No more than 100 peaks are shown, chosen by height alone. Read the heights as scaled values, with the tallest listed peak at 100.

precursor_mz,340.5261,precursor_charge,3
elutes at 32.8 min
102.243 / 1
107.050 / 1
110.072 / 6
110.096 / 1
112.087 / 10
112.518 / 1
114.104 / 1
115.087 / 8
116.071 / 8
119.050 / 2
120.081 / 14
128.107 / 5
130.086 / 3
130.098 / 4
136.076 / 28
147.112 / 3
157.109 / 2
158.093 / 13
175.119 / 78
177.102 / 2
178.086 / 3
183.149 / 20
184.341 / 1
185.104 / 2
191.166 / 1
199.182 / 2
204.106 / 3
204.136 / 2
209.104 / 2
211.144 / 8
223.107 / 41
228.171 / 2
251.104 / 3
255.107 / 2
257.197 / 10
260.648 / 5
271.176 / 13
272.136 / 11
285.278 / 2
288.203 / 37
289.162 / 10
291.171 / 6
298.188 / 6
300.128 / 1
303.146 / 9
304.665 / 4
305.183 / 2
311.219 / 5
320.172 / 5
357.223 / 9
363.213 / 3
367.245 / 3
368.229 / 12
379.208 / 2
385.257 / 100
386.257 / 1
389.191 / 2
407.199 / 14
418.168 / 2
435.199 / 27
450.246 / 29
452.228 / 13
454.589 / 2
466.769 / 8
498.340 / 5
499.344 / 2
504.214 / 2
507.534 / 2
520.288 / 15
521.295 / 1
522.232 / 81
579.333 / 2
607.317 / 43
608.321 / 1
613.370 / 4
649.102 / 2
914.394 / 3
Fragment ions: y1 +R (175.119), y2 +L (288.203), y3 +P (385.257), y4 +L (498.340), y5 +D (613.370), y7++ +YR (466.769), b2 +SY (251.104), b3 +R (407.199), b3++ (204.106), b4 +D (522.232), y1-H2O (157.109), y1-NH3 (158.093), y2-NH3 (271.176), y3-H2O (367.245), y3-NH3 (368.229), b3-H2O (389.191), a2 (223.107), a3 (379.208), LP-CO internal (183.149), LP internal (211.144), RD internal (272.136), YR internal (320.172), YRD internal (435.199), immonium R-NH3 (112.087), immonium Y (136.076), y3 13C (386.257), y4 13C (499.344)
Best candidate: SYRDLPLR
Match confidence: secure, 99%
Chemical formula: C45H74N14O13
Calculated monoisotopic mass: 1018.5560 Da
Error: +0.5 ppm
Intensity explained: 67%

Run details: Recorded for this sample: material: cell pellet. For digestion, trypsin was used. Instrument of acquisition: Q Exactive.